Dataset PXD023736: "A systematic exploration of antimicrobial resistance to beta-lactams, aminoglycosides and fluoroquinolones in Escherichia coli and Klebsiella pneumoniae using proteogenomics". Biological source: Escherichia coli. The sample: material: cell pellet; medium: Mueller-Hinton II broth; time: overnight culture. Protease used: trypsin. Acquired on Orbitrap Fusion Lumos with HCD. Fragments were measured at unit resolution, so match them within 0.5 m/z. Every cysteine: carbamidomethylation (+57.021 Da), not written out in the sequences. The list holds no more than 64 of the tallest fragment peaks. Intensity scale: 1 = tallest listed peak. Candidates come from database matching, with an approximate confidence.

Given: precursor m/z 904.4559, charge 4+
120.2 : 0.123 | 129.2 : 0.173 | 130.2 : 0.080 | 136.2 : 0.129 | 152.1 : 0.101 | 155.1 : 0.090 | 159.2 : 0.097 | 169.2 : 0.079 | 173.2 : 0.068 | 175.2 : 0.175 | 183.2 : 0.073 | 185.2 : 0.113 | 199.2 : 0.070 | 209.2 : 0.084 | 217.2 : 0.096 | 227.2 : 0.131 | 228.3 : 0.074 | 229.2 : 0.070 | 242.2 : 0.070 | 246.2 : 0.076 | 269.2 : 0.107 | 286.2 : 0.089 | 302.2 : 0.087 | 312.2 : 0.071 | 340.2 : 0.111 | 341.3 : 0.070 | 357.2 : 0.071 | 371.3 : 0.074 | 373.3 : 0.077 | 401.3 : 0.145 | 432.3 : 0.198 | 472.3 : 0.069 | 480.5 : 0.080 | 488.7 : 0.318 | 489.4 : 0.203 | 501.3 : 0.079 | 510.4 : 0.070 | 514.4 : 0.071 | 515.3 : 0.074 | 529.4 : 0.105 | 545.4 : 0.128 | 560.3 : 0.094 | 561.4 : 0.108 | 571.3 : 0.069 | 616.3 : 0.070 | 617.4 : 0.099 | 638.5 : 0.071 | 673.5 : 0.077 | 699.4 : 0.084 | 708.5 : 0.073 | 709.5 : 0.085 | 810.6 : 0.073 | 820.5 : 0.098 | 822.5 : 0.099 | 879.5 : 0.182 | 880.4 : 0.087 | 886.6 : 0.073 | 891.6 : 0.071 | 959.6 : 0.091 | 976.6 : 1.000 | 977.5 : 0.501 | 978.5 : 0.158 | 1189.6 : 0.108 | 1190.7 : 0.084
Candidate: TTTAGMATWILEQCGYKPGFVIGGVPGNFEVSAR
ID confidence: highly likely
Formula: C162H248N42O48S2 | Calculated mass: 3613.7698 Da | Order not fixed by the main ion series: T1-I22, G23-V25, V31-S32
Explained peaks:
m/z 120.2: imm. F
m/z 136.2: imm. Y
m/z 159.2: imm. W
m/z 175.2: y1
m/z 185.2: b2-H2O
m/z 246.2: y2
m/z 286.2: b3-H2O
m/z 357.2: b4-H2O
m/z 432.3: y4
m/z 488.7: y9²⁺
m/z 545.4: b6-H2O
m/z 561.4: y5
m/z 616.3: b7-H2O
m/z 708.5: y6
m/z 822.5: y7
m/z 879.5: y8
m/z 880.4: y8 13C
m/z 959.6: y9-NH3
m/z 976.6: y9
m/z 977.5: y9 13C
m/z 1189.6: y12
m/z 1190.7: y12 13C